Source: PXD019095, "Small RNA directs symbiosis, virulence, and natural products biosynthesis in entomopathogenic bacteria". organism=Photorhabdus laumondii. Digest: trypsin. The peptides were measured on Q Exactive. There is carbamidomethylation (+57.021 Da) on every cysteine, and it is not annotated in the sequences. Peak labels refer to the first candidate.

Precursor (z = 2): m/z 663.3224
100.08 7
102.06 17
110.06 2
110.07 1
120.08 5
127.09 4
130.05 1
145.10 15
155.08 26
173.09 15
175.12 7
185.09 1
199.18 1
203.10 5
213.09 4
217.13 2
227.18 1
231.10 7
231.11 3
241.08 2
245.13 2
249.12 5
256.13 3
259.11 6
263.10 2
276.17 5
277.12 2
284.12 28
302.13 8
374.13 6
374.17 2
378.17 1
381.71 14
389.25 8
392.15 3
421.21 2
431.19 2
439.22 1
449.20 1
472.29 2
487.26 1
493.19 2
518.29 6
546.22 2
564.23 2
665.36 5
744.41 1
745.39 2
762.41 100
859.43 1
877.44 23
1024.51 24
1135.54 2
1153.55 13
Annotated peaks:
y1 +R: 175.12
y2 +T: 276.17
y3 +L: 389.25
y4 +E: 518.29
y5 +F: 665.36
y6 +P: 762.41
y6^2: 381.71
y7 +D: 877.44
y7^2: 439.22
y8 +F: 1024.51
y9 +E: 1153.55
b2 +AT: 173.09
b3 +E: 302.13
b4 +F: 449.20
b5 +D: 564.23
y6-H2O: 744.41
y6-NH3: 745.39
y7-H2O: 859.43
y9-H2O: 1135.54
b2-H2O: 155.08
b3-H2O: 284.12
b4-H2O: 431.19
b5-H2O: 546.22
a2: 145.10
a4: 421.21
int. DP-CO: 185.09
int. TE-CO: 203.10
int. DP: 213.09
int. PF-CO: 217.13
int. TE: 231.10
int. PF: 245.13
int. EF-CO: 249.12
int. EF-H2O: 259.11
int. FD: 263.10
int. EF: 277.12
int. EFD-H2O: 374.13
int. PFE: 374.17
int. TEF: 378.17
int. EFD: 392.15
int. PFEL: 487.26
int. TEFD: 493.19
Imm-E: 102.06
Imm-F: 120.08
Peptide matches: {"ATEFDPFELTR": "confident, 99%"}
Theoretical neutral mass: 1324.6299 Da; Precursor error: +0.2 ppm; Explained intensity: 94%; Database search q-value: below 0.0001; Stretches of unproven order: A1-T2